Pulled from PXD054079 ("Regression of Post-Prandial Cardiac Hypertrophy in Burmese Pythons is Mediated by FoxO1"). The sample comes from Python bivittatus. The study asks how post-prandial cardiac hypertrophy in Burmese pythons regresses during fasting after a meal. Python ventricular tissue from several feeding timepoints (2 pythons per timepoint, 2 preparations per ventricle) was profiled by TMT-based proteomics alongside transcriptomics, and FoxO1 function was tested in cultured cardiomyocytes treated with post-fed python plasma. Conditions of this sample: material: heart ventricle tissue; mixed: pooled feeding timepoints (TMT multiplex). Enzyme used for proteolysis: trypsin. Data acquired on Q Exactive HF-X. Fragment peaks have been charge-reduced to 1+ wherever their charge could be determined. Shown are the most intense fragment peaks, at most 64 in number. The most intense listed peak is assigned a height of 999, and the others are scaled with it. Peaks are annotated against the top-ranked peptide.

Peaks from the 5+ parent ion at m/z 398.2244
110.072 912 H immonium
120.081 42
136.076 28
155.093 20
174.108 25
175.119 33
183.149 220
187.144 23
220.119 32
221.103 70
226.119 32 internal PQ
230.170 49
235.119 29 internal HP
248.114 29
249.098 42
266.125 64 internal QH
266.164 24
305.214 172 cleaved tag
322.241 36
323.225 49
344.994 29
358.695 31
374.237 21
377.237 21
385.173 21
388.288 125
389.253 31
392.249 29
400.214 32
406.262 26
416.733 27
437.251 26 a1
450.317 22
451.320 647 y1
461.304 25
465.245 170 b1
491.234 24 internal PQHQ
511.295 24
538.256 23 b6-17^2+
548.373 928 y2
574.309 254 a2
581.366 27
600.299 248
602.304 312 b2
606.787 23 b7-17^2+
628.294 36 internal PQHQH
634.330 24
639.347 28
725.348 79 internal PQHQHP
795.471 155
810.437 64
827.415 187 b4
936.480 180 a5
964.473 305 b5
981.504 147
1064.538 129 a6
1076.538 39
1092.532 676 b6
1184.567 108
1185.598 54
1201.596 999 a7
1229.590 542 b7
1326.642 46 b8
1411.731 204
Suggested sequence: (tmtpro)-C(cam)HPQHQHPLPK(tmtpro)
Confidence in the match: 99%
Mods: a TMTpro tag on the N-terminus, carbamidomethylation on C1 and a TMTpro tag on K11 | From protein: Transmembrane protein 143 isoform X1 (TMEM143, A0A9F5MT19) | Residues: 359-369 | Protein's organism: Python bivittatus | Residues whose order the peaks leave open: P3-Q4